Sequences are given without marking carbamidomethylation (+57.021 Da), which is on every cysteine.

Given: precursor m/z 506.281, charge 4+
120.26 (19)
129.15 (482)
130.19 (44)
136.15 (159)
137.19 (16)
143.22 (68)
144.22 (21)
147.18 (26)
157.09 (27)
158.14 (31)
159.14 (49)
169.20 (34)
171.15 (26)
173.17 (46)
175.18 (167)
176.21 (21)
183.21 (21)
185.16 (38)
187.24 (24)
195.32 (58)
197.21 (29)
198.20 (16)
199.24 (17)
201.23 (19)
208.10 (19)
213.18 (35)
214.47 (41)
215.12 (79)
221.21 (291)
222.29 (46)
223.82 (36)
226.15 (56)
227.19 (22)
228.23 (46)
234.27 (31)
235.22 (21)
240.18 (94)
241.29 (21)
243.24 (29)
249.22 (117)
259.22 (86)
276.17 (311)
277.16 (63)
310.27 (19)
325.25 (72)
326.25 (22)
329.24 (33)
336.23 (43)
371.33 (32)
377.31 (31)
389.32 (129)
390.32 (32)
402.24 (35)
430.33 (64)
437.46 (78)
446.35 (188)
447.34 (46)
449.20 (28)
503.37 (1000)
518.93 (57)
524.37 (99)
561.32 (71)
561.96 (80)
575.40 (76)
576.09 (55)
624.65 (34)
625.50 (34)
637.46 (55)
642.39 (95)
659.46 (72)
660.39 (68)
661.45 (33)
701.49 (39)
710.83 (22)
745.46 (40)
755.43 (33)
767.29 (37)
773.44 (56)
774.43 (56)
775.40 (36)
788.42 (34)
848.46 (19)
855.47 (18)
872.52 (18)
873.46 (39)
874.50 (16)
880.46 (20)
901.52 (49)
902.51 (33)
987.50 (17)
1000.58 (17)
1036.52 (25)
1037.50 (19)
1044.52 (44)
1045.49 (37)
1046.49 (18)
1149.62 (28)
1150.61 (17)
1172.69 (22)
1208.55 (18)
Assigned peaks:
y1 +R	175.18
y2 +T	276.17
y3 +L	389.32
y4 +G	446.35
y5 +G	503.37
y7 +GV	659.46
b2 +TF	249.22
b3 +K	377.31
b6 +PVK	701.49
b9 +GDY	1036.52
b9++	518.93
y1-NH3	158.14
y2-NH3	259.22
y3-H2O	371.33
y7-NH3	642.39
a2	221.21
immonium Y	136.15
y3 iso1	390.32
y4 iso1	447.34
b9 iso1	1037.50
Suggested sequence: TFKPVKGDYIVDGVGGLTR (secure, 99%)
Explained intensity: 46%
Backbone bonds with an ion: 10 of 18
Neutral mass: 2021.095 Da

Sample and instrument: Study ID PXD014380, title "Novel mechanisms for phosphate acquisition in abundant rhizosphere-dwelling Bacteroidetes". The specimen is from Flavobacterium sp. 316. Experimental condition: strain: DSM2064 (UW101); treatment: phosphate deplete; dose: 50 µM KH2PO4; medium: Minimal A medium with glucose. Enzyme: trypsin. Instrument of acquisition: Orbitrap Fusion ETD. Fragment masses are of low resolution, good to about 0.5 m/z.